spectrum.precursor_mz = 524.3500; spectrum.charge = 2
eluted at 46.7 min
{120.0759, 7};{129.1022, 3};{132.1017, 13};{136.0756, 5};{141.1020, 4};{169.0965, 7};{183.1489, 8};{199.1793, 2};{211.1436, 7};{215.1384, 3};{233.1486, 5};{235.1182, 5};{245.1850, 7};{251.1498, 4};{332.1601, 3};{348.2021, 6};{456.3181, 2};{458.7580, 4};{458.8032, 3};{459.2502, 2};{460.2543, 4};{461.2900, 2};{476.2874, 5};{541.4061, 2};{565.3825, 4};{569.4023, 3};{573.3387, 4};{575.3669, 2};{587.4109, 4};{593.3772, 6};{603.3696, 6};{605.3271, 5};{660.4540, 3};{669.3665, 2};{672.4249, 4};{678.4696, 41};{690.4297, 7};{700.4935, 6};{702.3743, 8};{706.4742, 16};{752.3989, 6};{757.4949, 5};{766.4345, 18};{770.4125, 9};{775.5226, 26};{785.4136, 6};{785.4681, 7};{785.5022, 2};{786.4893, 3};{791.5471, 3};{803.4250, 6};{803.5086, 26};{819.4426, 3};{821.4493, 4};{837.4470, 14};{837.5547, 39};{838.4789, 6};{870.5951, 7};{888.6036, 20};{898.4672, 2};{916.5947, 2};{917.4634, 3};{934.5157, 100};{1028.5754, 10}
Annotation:
y(1): 132.10
y(2): 245.19
y(5): 587.41
y(6): 700.49
y(7): 837.55
b(2): 211.14
b(3): 348.20
b(4): 461.29
b(6): 690.43
b(7): 803.51
b(8): 916.59
b(8)^2: 458.80
y(5)-H2O: 569.40
b(7)-H2O: 785.50
b(7)-NH3: 786.49
a(2): 183.15
a(7): 775.52
a(8): 888.60
internal-LKTL: 456.32
Sequences that fit:
#1 LPHLKTLIL	0.99
Chemical formula: C51H90N12O11; Precursor error: +0.2 ppm; Intensity explained: 33%; Protein match: Toll-like receptor 10 (TLR10, Q9BXR5); Organism: Homo sapiens; Residues whose order the peaks leave open: L1-P2, K5-T6

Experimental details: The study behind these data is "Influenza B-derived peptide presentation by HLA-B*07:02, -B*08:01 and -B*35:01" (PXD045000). Origin (species): Homo sapiens. Cryomilled cell lysis, HLA-I immunoaffinity purification with W6/32, acid elution, RP-HPLC fractionation pooled into 9 pools, iRT peptides spiked; DDA LC-MS/MS on Q Exactive Plus. Sample details: strain: C1R.B*07:02; material: B-lymphoblastoid cells; genotype: transfected with HLA-B*07:02; treatment: uninfected; extract: HLA class I peptides immunopurified with W6/32 antibody; fraction: pool 1. Enzyme: none (no digestion step).